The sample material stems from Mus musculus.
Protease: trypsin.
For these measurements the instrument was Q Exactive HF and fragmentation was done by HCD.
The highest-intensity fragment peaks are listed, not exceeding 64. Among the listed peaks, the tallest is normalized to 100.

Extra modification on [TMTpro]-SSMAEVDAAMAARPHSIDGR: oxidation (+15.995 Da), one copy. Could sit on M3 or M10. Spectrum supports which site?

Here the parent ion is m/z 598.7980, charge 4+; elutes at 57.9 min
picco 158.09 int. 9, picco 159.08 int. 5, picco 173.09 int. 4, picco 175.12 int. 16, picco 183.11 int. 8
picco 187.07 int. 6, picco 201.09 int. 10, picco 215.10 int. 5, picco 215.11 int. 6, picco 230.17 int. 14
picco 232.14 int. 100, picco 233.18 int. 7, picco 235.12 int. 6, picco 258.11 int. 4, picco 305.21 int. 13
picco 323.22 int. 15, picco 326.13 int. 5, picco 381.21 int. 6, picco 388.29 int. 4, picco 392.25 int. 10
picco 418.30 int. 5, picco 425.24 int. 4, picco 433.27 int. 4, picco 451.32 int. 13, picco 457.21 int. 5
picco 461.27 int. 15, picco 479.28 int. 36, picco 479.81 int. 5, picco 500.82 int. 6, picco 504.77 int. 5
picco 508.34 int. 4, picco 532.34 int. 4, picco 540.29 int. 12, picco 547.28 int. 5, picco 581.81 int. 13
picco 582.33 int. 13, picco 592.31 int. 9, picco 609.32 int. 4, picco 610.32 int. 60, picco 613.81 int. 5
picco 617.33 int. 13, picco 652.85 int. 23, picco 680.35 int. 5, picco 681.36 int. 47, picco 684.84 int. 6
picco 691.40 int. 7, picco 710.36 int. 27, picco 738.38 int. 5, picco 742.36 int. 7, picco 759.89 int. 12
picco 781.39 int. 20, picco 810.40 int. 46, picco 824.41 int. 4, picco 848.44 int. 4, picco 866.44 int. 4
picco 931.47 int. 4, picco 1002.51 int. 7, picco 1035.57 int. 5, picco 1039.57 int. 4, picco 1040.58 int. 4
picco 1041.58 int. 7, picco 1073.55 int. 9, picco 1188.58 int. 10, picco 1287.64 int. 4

Modified at M10: [TMTpro]-SSMAEVDAAM[Oxidation]AARPHSIDGR. With the modification on M10 there is a fit to b3 at 610.32, b4 at 681.36 and b5 at 810.40; with it on M3 there is not.

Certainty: 0.99
Explained peaks: y1-NH3 (158.09), internal DA-CO (159.08), internal AE-CO (173.09), y1 (175.12), internal DA (187.07), internal AE (201.09), internal VD (215.10), y2-NH3 (215.11), y2 (232.14), internal PH (235.12), internal DAA (258.11), intact tag (305.21), b1 (392.25), b2-H2O (461.27), b2 (479.28), y9++ (504.77), y10++ (540.29), y5 (547.28), y11-CH4SO++ (581.81), a3 (582.33), b3-H2O (592.31), b3 (610.32), y11++ (613.81), y13-CH4SO++ (652.85), b4 (681.36), y13++ (684.84), y14-CH4SO++ (710.36), y14++ (742.36), y7 (781.39), b5 (810.40)